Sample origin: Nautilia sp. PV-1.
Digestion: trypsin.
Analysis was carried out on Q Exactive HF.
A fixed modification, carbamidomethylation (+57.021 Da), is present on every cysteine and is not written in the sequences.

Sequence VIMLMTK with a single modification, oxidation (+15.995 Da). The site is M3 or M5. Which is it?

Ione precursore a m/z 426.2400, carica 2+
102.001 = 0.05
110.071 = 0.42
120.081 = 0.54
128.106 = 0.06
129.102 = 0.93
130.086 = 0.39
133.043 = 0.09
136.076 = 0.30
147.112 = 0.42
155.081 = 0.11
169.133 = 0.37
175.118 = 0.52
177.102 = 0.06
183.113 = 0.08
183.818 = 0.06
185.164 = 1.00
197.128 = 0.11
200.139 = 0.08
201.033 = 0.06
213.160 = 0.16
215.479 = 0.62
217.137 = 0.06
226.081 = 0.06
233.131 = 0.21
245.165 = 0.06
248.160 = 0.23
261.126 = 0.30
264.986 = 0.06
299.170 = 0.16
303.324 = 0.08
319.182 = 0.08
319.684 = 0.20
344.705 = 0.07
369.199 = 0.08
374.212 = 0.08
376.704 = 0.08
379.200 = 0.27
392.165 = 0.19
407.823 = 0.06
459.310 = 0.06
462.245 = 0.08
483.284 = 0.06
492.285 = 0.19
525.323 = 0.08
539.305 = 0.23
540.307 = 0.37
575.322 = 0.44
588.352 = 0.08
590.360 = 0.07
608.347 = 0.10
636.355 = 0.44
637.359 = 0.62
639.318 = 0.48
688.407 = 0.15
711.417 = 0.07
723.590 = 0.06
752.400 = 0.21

The modification lies on M3, hence VIM(ox)LMTK. Agreement with y3 at 379.200 and y4 at 492.285 is found for M3 but not for M5.

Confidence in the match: 99%
Explained peaks:
185.164  a2
129.102  y1-H2O
639.318  y5
575.322  y5-CH4SO
147.112  y1
130.086  y1-NH3
379.200  y3
248.160  y2
752.400  y6
492.285  y4
392.165  int. M(ox)LM
213.160  b2
688.407  y6-CH4SO
376.704  y6++
374.212  int. IM(ox)L
344.705  y6-CH4SO++